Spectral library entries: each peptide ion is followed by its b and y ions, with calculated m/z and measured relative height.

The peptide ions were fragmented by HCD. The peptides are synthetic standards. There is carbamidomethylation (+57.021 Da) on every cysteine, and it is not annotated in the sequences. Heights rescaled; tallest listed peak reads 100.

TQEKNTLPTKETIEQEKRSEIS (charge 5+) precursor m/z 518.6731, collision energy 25
    (106.050) 3 y1
    (230.114) 4 b2
    (351.674) 5 b6 2+
    (408.217) 3 b7 2+
    (526.277) 1 y13 3+
    (553.278) 1 y9 2+
    (559.960) 1 y14 3+
    (591.310) 5 y5
    (592.311) 100 y15 3+
    (601.294) 1 b5
    (630.006) 2 y16 3+
    (660.344) 2 y11 2+
    (702.342) 11 b6
    (724.865) 3 y12 2+
    (788.912) 3 y13 2+
    (839.436) 2 y14 2+

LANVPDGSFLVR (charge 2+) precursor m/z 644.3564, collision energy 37
    (175.119) 12 y1
    (185.128) 27 b2
    (274.187) 2 y2
    (299.171) 51 b3
    (387.271) 2 y3
    (398.240) 3 b4
    (445.740) 5 y8 2+
    (534.340) 2 y4
    (621.372) 1 y5
    (678.393) 46 y6
    (793.420) 11 y7
    (890.473) 100 y8
    (989.541) 4 y9
    (1103.584) 4 y10

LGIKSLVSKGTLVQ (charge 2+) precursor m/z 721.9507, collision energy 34
    (147.076) 78 y1
    (171.113) 30 b2
    (246.145) 9 y2
    (284.197) 23 b3
    (359.229) 5 y3
    (412.292) 23 b4
    (463.805) 6 b9 2+
    (492.316) 16 b10 2+
    (499.324) 67 b5
    (542.840) 40 b11 2+
    (580.356) 19 y11 2+
    (599.382) 28 b12 2+
    (612.408) 50 b6
    (645.393) 22 y6
    (648.916) 16 b13 2+
    (711.476) 100 b7
    (732.425) 22 y7
    (798.508) 37 b8
    (831.493) 21 y8
    (926.603) 15 b9
    (944.578) 12 y9
    (983.625) 8 b10
    (1031.609) 24 y10
    (1084.672) 18 b11
    (1159.704) 13 y11
    (1197.757) 11 b12

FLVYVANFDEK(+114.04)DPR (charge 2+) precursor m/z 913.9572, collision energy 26
    (175.119) 2 y1
    (261.160) 37 b2
    (272.172) 100 y2
    (360.228) 34 b3
    (387.199) 4 y3
    (523.292) 24 b4
    (567.762) 2 y8 2+
    (622.360) 10 b5
    (629.337) 4 y4
    (652.815) 2 y10 2+
    (693.397) 7 b6
    (734.347) 15 y11 2+
    (758.379) 12 y5
    (783.881) 14 y12 2+
    (807.440) 2 b7
    (840.423) 2 y13 2+
    (873.406) 18 y6
    (954.508) 4 b8
    (1020.474) 17 y7
    (1069.535) 3 b9
    (1134.517) 38 y8
    (1198.578) 2 b10
    (1205.555) 75 y9
    (1304.623) 31 y10
    (1440.716) 3 b11
    (1467.686) 25 y11
    (1555.743) 22 b12
    (1566.755) 6 y12

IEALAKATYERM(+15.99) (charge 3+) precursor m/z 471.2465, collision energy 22
    (166.053) 4 y1
    (243.134) 27 b2
    (314.171) 4 b3
    (457.724) 2 y7 2+
    (493.242) 7 y8 2+
    (549.784) 9 y9 2+
    (585.303) 100 y10 2+
    (614.260) 2 y4
    (649.824) 42 y11 2+
    (715.308) 2 y5
    (786.345) 2 y6

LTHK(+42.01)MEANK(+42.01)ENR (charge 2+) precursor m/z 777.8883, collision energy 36
    (175.119) 6 y1
    (289.162) 16 y2
    (352.198) 17 b3
    (418.204) 6 y3
    (522.303) 12 b4
    (588.310) 6 y4
    (670.822) 32 y10 2+
    (702.353) 11 y5
    (721.346) 2 y11 2+
    (773.390) 32 y6
    (902.433) 45 y7
    (1033.473) 100 y8
    (1203.579) 85 y9
    (1340.638) 8 y10

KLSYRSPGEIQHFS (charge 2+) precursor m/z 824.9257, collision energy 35
    (242.186) 8 b2
    (253.118) 23 y2
    (329.218) 4 b3
    (390.177) 100 y3
    (445.248) 2 b8 2+
    (492.282) 2 b4
    (509.769) 31 b9 2+
    (518.236) 7 y4
    (566.311) 26 b10 2+
    (579.289) 3 y10 2+
    (630.341) 41 b11 2+
    (648.383) 20 b5
    (698.870) 65 b12 2+
    (704.336) 4 y12 2+
    (735.415) 13 b6
    (772.404) 23 b13 2+
    (889.489) 8 b8
    (914.437) 5 y8
    (1018.532) 90 b9
    (1131.616) 38 b10
    (1157.570) 2 y10
    (1259.674) 82 b11
    (1407.665) 4 y12

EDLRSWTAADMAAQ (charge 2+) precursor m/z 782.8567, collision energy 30
    (147.076) 42 y1
    (218.114) 16 y2
    (245.077) 4 b2
    (289.151) 4 y3
    (480.233) 15 b8 2+
    (514.262) 7 b4
    (515.751) 7 b9 2+
    (573.265) 92 b10 2+
    (601.294) 10 b5
    (638.785) 18 b11 2+
    (674.304) 17 b12 2+
    (709.822) 4 b13 2+
    (787.373) 14 b6
    (888.421) 13 b7
    (959.458) 13 b8
    (1030.495) 15 b9
    (1145.522) 100 b10
    (1276.563) 22 b11
    (1347.600) 28 b12
    (1418.637) 15 b13

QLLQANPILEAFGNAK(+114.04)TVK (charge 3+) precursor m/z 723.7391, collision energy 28
    (147.113) 17 y1
    (242.150) 42 b2
    (246.181) 7 y2
    (347.229) 18 y3
    (355.234) 22 b3
    (416.238) 4 y7 2+
    (483.293) 9 b4
    (489.772) 21 y8 2+
    (525.291) 17 y9 2+
    (554.330) 5 b5
    (589.367) 16 y4
    (589.812) 6 y10 2+
    (646.354) 16 y11 2+
    (660.404) 12 y5
    (668.373) 62 b6
    (751.422) 46 y13 2+
    (765.425) 10 b7
    (774.447) 27 y6
    (808.444) 23 y14 2+
    (831.468) 100 y7
    (843.962) 22 y15 2+
    (878.509) 22 b8
    (907.992) 16 y16 2+
    (964.534) 25 y17 2+
    (978.537) 84 y8
    (991.594) 5 b9
    (1049.574) 50 y9
    (1178.616) 54 y10
    (1291.700) 48 y11
    (1501.837) 10 y13

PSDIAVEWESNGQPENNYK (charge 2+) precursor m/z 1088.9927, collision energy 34
    (147.113) 6 y1
    (185.092) 5 b2
    (300.119) 87 b3
    (310.176) 8 y2
    (413.203) 34 b4
    (424.219) 8 y3
    (484.240) 49 b5
    (538.262) 16 y4
    (583.309) 12 b6
    (712.351) 7 b7
    (764.357) 100 y6
    (898.430) 3 b8
    (949.437) 11 y8
    (1063.480) 6 y9
    (1150.512) 15 y10
    (1279.555) 10 y11
    (1465.634) 9 y12
    (1594.677) 10 y13
    (1693.745) 4 y14
    (1764.782) 3 y15